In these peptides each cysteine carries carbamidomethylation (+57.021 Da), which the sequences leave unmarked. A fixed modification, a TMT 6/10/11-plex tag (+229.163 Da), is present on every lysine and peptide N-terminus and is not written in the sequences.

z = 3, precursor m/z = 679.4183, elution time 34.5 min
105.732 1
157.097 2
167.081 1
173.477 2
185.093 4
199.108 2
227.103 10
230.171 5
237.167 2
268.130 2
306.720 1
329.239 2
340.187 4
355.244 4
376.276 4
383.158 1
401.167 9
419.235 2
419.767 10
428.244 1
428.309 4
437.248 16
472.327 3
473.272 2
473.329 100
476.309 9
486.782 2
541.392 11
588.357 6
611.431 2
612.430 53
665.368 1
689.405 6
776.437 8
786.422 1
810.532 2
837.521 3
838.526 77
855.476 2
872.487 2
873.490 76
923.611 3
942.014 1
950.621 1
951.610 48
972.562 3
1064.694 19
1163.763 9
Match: VVLAPELLVPSTDPK
Confidence: almost certain, 99%
Formula: C89[13C]8H164N18[15N]2O26; Theoretical neutral mass: 2035.2335 Da; Protein match: Laccase (CHLRE_01g031500v5, A0A2K3E6T3); Location: 425-439; Residues whose order the peaks leave open: P5-E6
Fragment ions: 376.28 is y1+, 473.33 is y2+, 237.17 is y2++, 588.36 is y3+, 689.41 is y4+, 776.44 is y5+, 873.49 is y6+, 437.25 is y6++, 972.56 is y7+, 486.78 is y7++, 329.24 is b1+, 428.31 is b2+, 541.39 is b3+, 612.43 is b4+, 838.53 is b6+, 951.61 is b7+, 1064.69 is b8+, 1163.76 is b9+, 855.48 is y6-H2O+, 428.24 is y6-H2O++, 810.53 is a6+, 923.61 is a7+, 157.10 is int. PS-CO, 167.08 is int. PS-H2O, 185.09 is int. PS, 199.11 is int. PE-CO, 227.10 is int. PE, 340.19 is int. PEL, 401.17 is int. PSTD, 230.17 is tag ion

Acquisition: The sample material stems from Chlamydomonas reinhardtii. Peptides were produced with trypsin as the protease. MS instrument: Orbitrap Fusion | fragmentation: HCD.